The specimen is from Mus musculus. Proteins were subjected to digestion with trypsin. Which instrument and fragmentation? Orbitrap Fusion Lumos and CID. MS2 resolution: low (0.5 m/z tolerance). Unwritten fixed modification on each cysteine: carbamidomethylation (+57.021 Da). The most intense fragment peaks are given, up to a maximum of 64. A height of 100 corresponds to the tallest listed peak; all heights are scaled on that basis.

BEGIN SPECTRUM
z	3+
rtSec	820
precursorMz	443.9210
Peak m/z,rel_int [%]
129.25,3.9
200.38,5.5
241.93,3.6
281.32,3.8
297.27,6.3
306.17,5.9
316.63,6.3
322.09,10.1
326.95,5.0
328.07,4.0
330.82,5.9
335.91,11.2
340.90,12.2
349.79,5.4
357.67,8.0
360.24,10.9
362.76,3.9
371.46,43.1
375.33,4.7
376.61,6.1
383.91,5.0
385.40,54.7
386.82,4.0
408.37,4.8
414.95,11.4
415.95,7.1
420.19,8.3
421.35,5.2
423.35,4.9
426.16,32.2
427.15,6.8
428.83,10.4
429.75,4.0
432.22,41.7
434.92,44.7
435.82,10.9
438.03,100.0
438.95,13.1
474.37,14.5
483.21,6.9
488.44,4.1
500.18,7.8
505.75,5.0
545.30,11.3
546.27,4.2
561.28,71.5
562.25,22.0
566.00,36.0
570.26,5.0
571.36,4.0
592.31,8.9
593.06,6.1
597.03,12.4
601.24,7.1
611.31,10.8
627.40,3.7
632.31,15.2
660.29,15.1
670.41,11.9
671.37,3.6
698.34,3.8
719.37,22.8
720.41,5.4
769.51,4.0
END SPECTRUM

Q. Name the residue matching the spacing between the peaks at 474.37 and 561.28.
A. The residue mass of serine (S) is 87.03, which matches the gap of 86.91.

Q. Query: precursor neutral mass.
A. From (m/z − 1.00728) × 3 we get 1328.741 Da.

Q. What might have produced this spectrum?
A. AKDKQVVSGQAAK (prob. 0.99)

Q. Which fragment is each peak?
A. y5 474.37, y6 561.28, y6^2+ 281.32, y7 660.29, y7^2+ 330.82, y11^2+ 566.00, b6 670.41, b6^2+ 335.91, b7 769.51, b7^2+ 385.40, b8^2+ 428.83, b12^2+ 592.31, b4-NH3 426.16, p-H2O^3+ 438.03, b4-NH3 M+1 427.15, y6 M+1 562.25, b6 M+1 671.37